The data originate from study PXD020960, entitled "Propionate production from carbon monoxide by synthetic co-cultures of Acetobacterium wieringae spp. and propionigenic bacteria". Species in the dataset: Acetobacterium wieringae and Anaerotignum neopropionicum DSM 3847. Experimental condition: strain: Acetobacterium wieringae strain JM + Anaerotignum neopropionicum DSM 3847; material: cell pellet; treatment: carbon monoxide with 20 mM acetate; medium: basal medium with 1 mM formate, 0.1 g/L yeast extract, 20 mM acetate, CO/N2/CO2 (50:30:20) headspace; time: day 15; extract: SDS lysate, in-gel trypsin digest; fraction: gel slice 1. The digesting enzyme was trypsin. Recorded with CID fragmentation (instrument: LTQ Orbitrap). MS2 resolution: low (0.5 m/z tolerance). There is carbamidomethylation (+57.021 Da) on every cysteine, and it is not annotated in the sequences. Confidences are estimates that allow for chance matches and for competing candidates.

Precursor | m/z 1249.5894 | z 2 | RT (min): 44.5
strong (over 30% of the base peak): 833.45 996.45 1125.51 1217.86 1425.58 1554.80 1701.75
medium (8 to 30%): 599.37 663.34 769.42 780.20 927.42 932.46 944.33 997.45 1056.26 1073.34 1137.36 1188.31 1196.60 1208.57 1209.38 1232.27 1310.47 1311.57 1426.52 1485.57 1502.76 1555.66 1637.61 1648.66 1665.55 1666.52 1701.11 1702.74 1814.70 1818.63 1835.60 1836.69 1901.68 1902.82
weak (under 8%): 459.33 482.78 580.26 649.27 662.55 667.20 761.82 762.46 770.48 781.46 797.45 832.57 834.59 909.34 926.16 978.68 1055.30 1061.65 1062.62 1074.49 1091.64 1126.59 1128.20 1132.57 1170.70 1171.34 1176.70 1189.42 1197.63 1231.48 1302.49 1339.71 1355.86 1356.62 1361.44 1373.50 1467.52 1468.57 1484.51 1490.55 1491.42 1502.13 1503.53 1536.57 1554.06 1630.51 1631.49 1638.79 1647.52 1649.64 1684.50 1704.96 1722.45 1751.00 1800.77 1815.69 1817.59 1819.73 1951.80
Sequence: GPAWANSLFEDNAEYGLGM(+15.99)AAAVK
Reliability: almost certain
Alternative assignments: none found
Modifications: oxidation on M19; Theoretical neutral mass: 2497.1584 Da; Cleavages seen: 13 of 23; From protein: Pyruvate:ferredoxin oxidoreductase (nifJ_3, A0A136WEC6); Location: 863-886; Protein's organism: Anaerotignum neopropionicum; Precursor neutral mass: 2497.164 Da; Order taken from the database: G1-A3, W4-N6, G16-L17, G18-M19, A20-K24
Assigned peaks:
  459.33 y5+
  663.34 y7+
  833.45 y9+
  996.45 y10+
  1125.51 y11+
  1196.60 y12+
  1310.47 y13+
  1425.58 y14+
  1554.80 y15+
  1701.75 y16+
  1814.70 y17+
  1901.68 y18+
  1137.36 y21++
  797.45 b8+
  944.33 b9+
  1073.34 b10+
  1188.31 b11+
  1302.49 b12+
  1373.50 b13+
  1502.76 b14+
  1665.55 b15+
  1835.60 b17+
  1536.57 y15-H2O+
  580.26 b6-NH3+
  667.20 b7-NH3+
  780.20 b8-NH3+
  927.42 b9-NH3+
  1055.30 b10-H2O+
  1056.26 b10-NH3+
  1171.34 b11-NH3+
  1356.62 b13-NH3+
  1484.51 b14-H2O+
  1485.57 b14-NH3+
  1647.52 b15-H2O+
  1648.66 b15-NH3+
  1818.63 b17-NH3+
  769.42 a8+
  1637.61 a15+
  834.59 y9+ isotope
  997.45 y10+ isotope
  1074.49 b10+ isotope
  1126.59 y11+ isotope
  1189.42 b11+ isotope
  1197.63 y12+ isotope
  1311.57 y13+ isotope
  1426.52 y14+ isotope
  1555.66 y15+ isotope
  1649.64 b15-NH3+ isotope
  1666.52 b15+ isotope
  1702.74 y16+ isotope
  1815.69 y17+ isotope
  1819.73 b17-NH3+ isotope
  1836.69 b17+ isotope
  1902.82 y18+ isotope